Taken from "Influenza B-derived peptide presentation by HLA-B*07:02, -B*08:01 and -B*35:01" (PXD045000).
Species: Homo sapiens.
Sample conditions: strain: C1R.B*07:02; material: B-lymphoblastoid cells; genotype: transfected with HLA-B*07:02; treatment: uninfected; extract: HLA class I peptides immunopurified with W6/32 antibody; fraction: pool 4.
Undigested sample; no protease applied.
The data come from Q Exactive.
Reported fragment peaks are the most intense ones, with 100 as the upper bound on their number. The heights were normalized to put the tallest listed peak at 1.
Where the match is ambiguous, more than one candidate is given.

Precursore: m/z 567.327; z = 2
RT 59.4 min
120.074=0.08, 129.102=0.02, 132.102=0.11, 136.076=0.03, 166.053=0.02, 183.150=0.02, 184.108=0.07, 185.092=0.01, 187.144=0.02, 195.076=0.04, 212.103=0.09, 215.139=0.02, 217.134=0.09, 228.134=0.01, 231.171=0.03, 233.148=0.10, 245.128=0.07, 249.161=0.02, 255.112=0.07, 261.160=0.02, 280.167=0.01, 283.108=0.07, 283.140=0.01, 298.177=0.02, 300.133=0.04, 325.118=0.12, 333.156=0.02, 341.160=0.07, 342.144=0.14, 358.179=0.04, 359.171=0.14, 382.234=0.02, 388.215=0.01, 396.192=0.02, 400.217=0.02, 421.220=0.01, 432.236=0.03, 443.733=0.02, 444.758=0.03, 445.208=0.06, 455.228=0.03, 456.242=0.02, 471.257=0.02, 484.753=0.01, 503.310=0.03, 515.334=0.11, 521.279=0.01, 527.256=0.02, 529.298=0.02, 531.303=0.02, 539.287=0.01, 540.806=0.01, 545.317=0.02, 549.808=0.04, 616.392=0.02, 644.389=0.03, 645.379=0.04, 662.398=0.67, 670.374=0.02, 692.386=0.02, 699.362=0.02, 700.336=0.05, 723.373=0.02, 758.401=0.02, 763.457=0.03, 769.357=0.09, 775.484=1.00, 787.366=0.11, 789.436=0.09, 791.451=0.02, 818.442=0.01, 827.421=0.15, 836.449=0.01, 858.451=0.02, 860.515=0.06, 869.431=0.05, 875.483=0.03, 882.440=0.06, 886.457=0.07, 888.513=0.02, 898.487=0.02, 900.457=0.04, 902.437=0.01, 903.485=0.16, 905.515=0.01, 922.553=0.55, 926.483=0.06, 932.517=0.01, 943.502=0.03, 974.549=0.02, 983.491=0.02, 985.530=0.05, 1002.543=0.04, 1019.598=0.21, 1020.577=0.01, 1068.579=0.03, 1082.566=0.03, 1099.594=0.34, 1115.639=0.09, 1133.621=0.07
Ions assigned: 775.484: y6, 662.398: y5, 922.553: y7, 1019.598: y8, 903.485: b7, 359.171: b3, 342.144: b3-NH3, 515.334: y4, 132.102: y1, 212.103: b2, 789.436: internal PFLFRQ, 217.134: internal PF-CO, 184.108: a2, 341.160: b3-H2O, 886.457: b7-NH3, 245.128: internal PF, 985.530: b8-NH3, 195.076: b2-NH3, 1002.543: b8, 645.379: y5-NH3, 231.171: y2, 875.483: a7, 455.228: b4-NH3, 432.236: internal FRQ, 545.317: internal LFRQ, 758.401: b6-NH3, 531.303: internal FRQV, 261.160: internal FL, 443.733: b7-NH3²⁺, 905.515: y7-NH3, 388.215: b6²⁺, 228.134: internal QV
Possible identities:
- NPFLFRQVL, probability 99%
Mods: none; Chemical formula: C55H84N14O12; Theoretical neutral mass: 1132.6393 Da; Share of listed intensity explained: 60%; Species: Homo sapiens